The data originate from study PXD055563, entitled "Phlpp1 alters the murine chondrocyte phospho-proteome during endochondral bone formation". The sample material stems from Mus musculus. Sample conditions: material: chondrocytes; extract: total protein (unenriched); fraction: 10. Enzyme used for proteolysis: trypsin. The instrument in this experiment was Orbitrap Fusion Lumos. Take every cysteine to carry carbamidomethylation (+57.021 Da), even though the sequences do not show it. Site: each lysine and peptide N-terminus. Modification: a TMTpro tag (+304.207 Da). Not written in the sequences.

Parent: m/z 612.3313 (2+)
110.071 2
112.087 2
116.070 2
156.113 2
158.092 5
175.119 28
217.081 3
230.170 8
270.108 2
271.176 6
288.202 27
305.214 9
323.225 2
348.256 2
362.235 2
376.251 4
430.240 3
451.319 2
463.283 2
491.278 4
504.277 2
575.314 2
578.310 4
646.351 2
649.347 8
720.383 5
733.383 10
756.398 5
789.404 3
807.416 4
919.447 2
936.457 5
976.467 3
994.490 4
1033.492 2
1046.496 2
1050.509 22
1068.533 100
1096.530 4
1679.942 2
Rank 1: GESAASEIR (confidence 99%)
Modifications: only the fixed ones | Precursor error: +0.2 ppm | Matched intensity: 42% | Bonds covered: 8 of 8 | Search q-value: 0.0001 | Neutral mass: 1222.648 Da | Residues the ladder does not order: none
Identified fragments: y1 175.119, y2 288.202, y4 504.277, y5 575.314, y6 646.351, y7 733.383, b1 362.235, b2 491.278, b3 578.310, b4 649.347, b5 720.383, b6 807.416, b7 936.457, y1-17 158.092, y2-17 271.176, b6-18 789.404, a2 463.283, immonium R-17 112.087, whole tag 305.214